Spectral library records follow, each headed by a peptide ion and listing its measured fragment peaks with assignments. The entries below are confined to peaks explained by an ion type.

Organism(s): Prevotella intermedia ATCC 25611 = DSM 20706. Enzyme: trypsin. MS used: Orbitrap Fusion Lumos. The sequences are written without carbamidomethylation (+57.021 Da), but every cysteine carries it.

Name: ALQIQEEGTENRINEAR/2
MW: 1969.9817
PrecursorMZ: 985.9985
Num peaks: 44
157.133 19 a2
158.092 5 y1-NH3
175.119 51 y1
185.128 22 b2
214.155 7 internal LQ-CO
229.129 5 y2-NH3
242.150 17 internal LQ
246.156 100 y2
313.187 84 b3
370.208 5 internal QIQ
375.198 8 y3
426.271 19 b4
472.215 7 y4-NH3
489.242 12 y4
580.294 49 y10++
602.326 14 y5
644.816 28 y11++
683.372 6 b6
709.337 5 y12++
741.399 5 y6-NH3
773.366 5 y13++
829.908 10 y14++
855.441 14 y7-NH3
872.469 23 y7
885.425 9 y15-NH3++
893.936 12 y15++
950.477 5 y16++
976.992 35 parent-H2O++
977.487 93 parent-NH3++
1085.532 6 y9-NH3
1142.553 32 y10-NH3
1159.580 14 y10
1271.596 25 y11-NH3
1288.621 7 y11
1369.665 8 b12
1400.637 29 y12-NH3
1528.696 30 y13-NH3
1545.716 5 y13
1596.797 6 b14
1641.777 19 y14-NH3
1697.839 12 a15
1725.835 44 b15
1768.880 6 a16
1796.872 19 b16
Posterior probability: 99%